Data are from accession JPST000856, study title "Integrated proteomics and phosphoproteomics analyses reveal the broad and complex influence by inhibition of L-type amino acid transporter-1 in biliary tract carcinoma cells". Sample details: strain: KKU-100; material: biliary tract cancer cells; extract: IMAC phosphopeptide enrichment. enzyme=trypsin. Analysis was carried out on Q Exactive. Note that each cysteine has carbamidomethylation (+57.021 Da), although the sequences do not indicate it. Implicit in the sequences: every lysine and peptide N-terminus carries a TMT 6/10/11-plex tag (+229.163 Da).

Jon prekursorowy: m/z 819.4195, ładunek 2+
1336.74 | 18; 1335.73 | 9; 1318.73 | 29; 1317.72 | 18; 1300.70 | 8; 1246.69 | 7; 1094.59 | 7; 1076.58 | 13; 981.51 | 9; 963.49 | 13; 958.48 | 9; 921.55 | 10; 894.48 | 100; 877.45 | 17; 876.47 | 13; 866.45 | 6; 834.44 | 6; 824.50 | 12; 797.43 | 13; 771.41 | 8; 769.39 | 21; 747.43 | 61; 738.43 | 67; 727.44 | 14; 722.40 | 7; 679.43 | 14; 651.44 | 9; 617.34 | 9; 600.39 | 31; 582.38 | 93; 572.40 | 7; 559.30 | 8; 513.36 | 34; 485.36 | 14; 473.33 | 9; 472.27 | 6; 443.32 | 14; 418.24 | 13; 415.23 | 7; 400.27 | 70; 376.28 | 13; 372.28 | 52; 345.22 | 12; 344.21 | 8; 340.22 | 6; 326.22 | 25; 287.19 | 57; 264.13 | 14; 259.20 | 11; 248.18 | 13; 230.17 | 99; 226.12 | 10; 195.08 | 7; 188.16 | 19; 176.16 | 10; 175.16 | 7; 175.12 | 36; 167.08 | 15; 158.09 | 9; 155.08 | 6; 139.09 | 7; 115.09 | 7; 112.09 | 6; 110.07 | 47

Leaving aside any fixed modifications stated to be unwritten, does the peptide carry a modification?
Yes, it carries phosphorylation on S4 and oxidation on M7.

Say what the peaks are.
112.09,imm. R-NH3
158.09,y1-NH3
175.12,y1
230.17,intact tag
259.20,a1
287.19,b1
345.22,y3
372.28,a2
400.27,b2
415.23,y4-NH3
485.36,a3
513.36,b3
582.38,b4-H3PO4
617.34,y6
679.43,b5-H3PO4
797.43,y8-CH4SO
894.48,y9-CH4SO
958.48,y9

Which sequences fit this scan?
GLLS(ph)PPM(ox)GQSGLR (0.99)

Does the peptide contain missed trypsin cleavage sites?
Missed cleavages: none.